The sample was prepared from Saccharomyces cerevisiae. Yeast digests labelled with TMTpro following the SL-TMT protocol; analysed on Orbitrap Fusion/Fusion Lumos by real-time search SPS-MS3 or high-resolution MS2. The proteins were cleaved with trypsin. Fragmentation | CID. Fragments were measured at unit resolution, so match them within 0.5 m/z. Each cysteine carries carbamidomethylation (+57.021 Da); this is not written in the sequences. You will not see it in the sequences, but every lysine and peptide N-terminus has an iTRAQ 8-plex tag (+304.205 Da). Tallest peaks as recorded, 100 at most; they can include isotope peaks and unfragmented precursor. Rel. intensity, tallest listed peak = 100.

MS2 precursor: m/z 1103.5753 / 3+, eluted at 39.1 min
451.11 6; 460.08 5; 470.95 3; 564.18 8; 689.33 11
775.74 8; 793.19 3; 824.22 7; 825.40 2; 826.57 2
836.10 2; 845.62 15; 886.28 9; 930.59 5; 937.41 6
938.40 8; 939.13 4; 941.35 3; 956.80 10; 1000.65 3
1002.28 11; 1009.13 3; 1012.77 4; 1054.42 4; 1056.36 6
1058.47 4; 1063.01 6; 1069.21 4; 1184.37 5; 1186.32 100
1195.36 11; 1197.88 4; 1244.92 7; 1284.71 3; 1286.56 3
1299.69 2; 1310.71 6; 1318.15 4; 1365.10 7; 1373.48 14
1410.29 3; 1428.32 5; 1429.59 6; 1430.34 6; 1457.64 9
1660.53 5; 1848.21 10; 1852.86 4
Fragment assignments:
451.11 → y1
564.18 → y2
824.22 → y4
1310.71 → y8
1457.64 → y9
1063.01 → y14++
1184.37 → b7
1299.69 → b8
1056.36 → b14++
1186.32 → b16++
1373.48 → b19++
1429.59 → b20++
Candidate: YDFLIVEDEPYYFLQMNPYIK
Match probability: 99%
Modified residues: only the fixed ones
Chemical formula: C145[13C]14H230N30[15N]2O42S
Calculated mass: 3307.6976 Da
Protein: Aromatic/aminoadipate aminotransferase 1 (ARO8, P53090)
Residues: 241-261
Species: Saccharomyces cerevisiae
Observed mass: 3307.704 Da